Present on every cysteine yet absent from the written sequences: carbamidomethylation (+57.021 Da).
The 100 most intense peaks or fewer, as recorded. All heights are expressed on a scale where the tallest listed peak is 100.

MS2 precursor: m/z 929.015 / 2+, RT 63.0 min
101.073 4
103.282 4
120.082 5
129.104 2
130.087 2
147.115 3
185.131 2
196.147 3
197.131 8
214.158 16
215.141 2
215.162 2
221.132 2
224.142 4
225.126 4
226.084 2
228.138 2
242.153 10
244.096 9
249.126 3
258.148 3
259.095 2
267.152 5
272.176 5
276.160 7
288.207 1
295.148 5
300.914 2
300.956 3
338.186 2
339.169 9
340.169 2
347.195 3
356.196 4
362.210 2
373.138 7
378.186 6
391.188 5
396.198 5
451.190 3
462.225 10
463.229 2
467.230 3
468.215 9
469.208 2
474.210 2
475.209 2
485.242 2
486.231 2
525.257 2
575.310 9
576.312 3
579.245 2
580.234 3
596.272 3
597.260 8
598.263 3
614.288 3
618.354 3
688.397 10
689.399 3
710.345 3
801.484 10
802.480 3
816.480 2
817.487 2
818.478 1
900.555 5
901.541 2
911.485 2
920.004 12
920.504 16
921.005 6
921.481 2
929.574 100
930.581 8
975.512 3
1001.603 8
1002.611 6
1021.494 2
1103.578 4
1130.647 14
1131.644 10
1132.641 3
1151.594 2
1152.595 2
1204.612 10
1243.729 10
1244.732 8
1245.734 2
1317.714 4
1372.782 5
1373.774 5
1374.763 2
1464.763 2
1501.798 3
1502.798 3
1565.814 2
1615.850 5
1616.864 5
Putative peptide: QLNEEIETVILLADEK (probable)
Elemental formula: C81H137N19O30
Intensity explained: 55%
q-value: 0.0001
Protein: Phosphopantetheine adenylyltransferase (coaD, A0AAW9K3B9)
Residues: 109-124
Species: Carnobacterium maltaromaticum
Order not fixed by the main ion series: Q1-L2
Annotated peaks: y1 (147.115); y2 (276.160); y3 (391.188); y4 (462.225); y5 (575.310); y6 (688.397); y7 (801.484); y8 (900.555); y9 (1001.603); y10 (1130.647); y11 (1243.729); y12 (1372.782); y14 (1615.850); b2 (242.153); b3 (356.196); b4 (485.242); b5 (614.288); y1-H2O (129.104); y1-NH3 (130.087); y2-H2O (258.148); b2-H2O (224.142); b2-NH3 (225.126); b3-H2O (338.186); b3-NH3 (339.169); b4-H2O (467.230); b4-NH3 (468.215); b5-H2O (596.272); b5-NH3 (597.260); b6-NH3 (710.345); a1 (101.073); a2 (214.158); precursor-H2O++ (920.004); precursor-NH3++ (920.504); internal-LA (185.131); internal-NE-H2O (226.084); internal-LN (228.138); internal-NE (244.096); internal-EE (259.095); internal-NEE (373.138); a2 M+1 (215.162); y4 M+1 (463.229); y5 M+1 (576.312); b5-NH3 M+1 (598.263); y6 M+1 (689.399); y7 M+1 (802.480); precursor-NH3++ M+1 (921.005); y9 M+1 (1002.611); y10 M+1 (1131.644); y10 M+2 (1132.641); y11 M+1 (1244.732); y11 M+2 (1245.734); y12 M+1 (1373.774); y14 M+1 (1616.864)

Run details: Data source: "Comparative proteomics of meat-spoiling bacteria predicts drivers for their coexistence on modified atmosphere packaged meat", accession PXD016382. Experimental condition: material: bacterial cells; medium: meat simulation medium; time: exponential growth phase. The proteins had been digested by trypsin. The mass spectrometer used was Q Exactive HF-X, with HCD as the fragmentation method.